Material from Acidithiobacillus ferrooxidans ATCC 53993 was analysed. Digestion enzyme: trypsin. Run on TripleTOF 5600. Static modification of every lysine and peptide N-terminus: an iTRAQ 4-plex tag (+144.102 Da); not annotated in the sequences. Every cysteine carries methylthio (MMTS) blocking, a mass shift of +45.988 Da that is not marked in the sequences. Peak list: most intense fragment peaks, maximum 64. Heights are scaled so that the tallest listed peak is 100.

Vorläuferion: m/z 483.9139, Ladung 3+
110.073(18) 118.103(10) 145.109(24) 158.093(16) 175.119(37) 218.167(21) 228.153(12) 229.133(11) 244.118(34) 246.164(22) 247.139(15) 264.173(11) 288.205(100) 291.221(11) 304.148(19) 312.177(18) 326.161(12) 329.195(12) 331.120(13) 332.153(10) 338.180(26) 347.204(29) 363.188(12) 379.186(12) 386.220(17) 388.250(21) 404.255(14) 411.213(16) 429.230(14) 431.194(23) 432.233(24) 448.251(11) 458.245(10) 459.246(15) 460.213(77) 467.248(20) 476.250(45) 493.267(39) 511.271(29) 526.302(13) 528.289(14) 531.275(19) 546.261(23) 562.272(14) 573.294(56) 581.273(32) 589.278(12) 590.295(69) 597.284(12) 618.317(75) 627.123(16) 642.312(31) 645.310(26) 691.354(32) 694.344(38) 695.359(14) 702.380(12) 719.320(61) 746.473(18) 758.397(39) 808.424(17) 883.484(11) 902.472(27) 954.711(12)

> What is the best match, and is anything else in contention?
1) TTENEISQDLR (99%)

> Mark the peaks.
m/z 145.109: tag ion
m/z 158.093: y1-17
m/z 175.119: y1
m/z 288.205: y2
m/z 329.195: b2-18
m/z 347.204: b2
m/z 448.251: a3
m/z 458.245: b3-18
m/z 476.250: b3
m/z 590.295: b4
m/z 618.317: y5
m/z 719.320: b5

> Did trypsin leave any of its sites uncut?
No site was missed.